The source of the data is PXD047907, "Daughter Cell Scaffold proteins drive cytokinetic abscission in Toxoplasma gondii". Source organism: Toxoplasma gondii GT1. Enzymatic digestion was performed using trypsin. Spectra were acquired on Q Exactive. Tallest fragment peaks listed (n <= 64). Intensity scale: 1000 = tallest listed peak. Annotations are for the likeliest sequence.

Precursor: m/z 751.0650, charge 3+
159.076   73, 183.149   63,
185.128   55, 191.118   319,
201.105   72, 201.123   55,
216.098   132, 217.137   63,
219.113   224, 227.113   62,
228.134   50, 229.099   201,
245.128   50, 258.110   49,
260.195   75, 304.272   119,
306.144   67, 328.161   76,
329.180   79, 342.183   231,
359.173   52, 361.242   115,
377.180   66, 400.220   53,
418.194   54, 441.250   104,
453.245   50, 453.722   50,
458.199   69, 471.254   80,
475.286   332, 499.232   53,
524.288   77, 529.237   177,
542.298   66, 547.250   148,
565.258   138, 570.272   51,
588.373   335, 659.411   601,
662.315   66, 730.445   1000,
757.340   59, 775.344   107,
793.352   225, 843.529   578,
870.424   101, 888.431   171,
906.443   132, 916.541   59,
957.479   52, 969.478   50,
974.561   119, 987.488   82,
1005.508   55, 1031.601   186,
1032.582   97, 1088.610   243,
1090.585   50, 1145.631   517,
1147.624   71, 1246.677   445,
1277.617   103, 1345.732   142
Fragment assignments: y2 (260.195), y3 (361.242), y4 (475.286), y5 (588.373), y6 (659.411), y7 (730.445), y8 (843.529), y9 (974.561), y10 (1031.601), y11 (1088.610), y12 (1145.631), y13 (1246.677), y14 (1345.732), b2 (219.113), b3 (306.144), b6 (565.258), b7 (662.315), b8 (793.352), b9 (906.443), b10 (1005.508), b14 (1277.617), b2-H2O (201.105), b6-H2O (547.250), b8-H2O (775.344), b9-H2O (888.431), b10-H2O (987.488), a2 (191.118), internal AS (159.076), internal LA (185.128), internal VT (201.123), internal NT (216.098), internal IN (228.134), internal PM (229.099), internal INT (329.180), internal PMI (342.183), internal GGML (359.173), internal AINT (400.220), internal PMIV (441.250), internal PMIVT (542.298)
Leading candidate: FASSTAPMIVTGGGMLAAINTLK (99%)
PTMs: none; Chemical formula: C99H167N25O30S2; Theoretical neutral mass: 2250.1752 Da; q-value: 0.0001; Order not shown by the fragments: F1-A2, S4-A6, L22-K23